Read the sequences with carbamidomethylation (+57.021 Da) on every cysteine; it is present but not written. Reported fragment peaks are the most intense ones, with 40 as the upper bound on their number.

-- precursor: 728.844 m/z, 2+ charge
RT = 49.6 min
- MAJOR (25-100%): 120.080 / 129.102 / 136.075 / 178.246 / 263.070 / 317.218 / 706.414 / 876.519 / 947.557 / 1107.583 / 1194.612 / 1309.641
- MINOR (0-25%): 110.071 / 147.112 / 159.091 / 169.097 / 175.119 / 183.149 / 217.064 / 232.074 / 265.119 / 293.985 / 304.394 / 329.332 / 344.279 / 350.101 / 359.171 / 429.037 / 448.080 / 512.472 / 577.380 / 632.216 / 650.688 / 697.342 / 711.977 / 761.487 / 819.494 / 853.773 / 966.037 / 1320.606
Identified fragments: 147.112 -> y1; 317.218 -> y3; 706.414 -> y6; 819.494 -> y7; 876.519 -> y8; 947.557 -> y9; 1107.583 -> y10; 1194.612 -> y11; 1309.641 -> y12; 263.070 -> b2; 350.101 -> b3; 129.102 -> y1-H2O; 232.074 -> CA internal; 120.080 -> imm(F)
Candidate peptides: {"M(ox)DSCAGLEFLGIK": "99%"}
PTMs: oxidation on M1
Formula: C62H101N15O21S2
Matched intensity: 56%
Cleavages seen: 9 of 12
Neutral mass: 1455.673 Da
Residues whose order the peaks leave open: E8-L10, G11-I12

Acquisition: Organism: Prevotella intermedia ATCC 25611 = DSM 20706. Experimental condition: strain: ATCC 25611. Peptides were produced with trypsin as the protease. Mass spectrometer used: Orbitrap Fusion Lumos.